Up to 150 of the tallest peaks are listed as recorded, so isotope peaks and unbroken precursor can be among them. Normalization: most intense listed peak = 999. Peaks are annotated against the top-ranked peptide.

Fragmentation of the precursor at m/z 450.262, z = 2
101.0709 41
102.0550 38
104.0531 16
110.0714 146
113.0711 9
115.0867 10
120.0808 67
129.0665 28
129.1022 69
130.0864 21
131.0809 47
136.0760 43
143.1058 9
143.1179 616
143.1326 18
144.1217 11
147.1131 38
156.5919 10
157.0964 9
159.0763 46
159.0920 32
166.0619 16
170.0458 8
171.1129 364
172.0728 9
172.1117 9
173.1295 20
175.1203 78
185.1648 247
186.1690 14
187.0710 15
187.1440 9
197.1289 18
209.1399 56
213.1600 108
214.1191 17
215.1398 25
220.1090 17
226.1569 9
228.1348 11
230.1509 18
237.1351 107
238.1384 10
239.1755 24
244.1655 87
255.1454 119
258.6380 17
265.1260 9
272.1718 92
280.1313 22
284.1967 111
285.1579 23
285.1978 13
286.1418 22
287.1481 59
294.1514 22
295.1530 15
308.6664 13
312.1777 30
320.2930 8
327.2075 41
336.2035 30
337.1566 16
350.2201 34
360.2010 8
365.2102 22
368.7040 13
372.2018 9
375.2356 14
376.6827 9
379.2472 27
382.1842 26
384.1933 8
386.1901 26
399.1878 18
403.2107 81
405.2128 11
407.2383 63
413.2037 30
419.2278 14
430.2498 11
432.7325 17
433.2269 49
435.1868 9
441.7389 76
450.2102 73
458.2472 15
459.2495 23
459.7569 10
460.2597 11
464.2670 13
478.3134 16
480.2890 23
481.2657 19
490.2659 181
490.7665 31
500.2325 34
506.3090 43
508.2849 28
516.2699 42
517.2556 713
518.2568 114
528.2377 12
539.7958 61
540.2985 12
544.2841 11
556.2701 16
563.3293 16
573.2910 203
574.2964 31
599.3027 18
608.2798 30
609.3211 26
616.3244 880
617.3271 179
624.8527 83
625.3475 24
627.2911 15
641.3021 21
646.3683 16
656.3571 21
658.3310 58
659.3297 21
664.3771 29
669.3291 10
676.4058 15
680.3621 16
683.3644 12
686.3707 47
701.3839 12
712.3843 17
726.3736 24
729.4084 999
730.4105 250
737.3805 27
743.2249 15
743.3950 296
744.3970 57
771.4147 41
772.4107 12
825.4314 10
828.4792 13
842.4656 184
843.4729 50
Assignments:
104.0531: immonium M
143.1179: a2
144.1217: a2 isotope
171.1129: b2
175.1203: y1
185.1648: internal VI-CO
186.1690: internal VI-CO isotope
213.1600: internal VI
214.1191: internal VN
255.1454: y2-NH3
272.1718: y2
284.1967: b3
285.1978: b3 isotope
308.6664: y5²⁺
365.2102: y6²⁺
386.1901: y3-NH3
403.2107: y3
458.2472: internal IVNM
500.2325: y4-NH3
517.2556: y4
518.2568: y4 isotope
599.3027: y5-NH3
616.3244: y5
617.3271: y5 isotope
712.3843: y6-NH3
729.4084: y6
730.4105: y6 isotope
828.4792: y7
Peptide: AVIVNMPR
Estimated confidence: 99%
Alternatives: none found
Mods: none; Calculated monoisotopic mass: 898.5059 Da; Intensity explained: 57%; Cleavages seen: 7 of 7; Taxon: Cellulophaga lytica; Stretches of unproven order: none
Likely interfering peptide: TGIVHVGIGGFHR (3+), giving b2 159.0763, y2 312.1777, y3 459.2495, b5 508.2849, y4 516.2699, y5 573.2910, b7 664.3771, y6 686.3707, y7 743.3950, y8 842.4656

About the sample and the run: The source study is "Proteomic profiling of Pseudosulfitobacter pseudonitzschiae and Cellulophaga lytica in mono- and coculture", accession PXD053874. Species in the dataset: Cellulophaga lytica and Pseudosulfitobacter pseudonitzschiae. The study examines how coculture on agar affects the proteomes of the marine bacteria Pseudosulfitobacter pseudonitzschiae SW and Cellulophaga lytica PlyA2, which interact through microbial hitchhiking. Monocultures of each strain and cocultures were grown on rich marine agar, with four biological replicate plates per condition, and analysed by label-free shotgun proteomics. Sample conditions: material: cells from agar colonies; medium: RMAR agar (1.2% agar). Protein digestion was performed with trypsin. Instrument used: Orbitrap Exploris 480. Fragmentation used: HCD.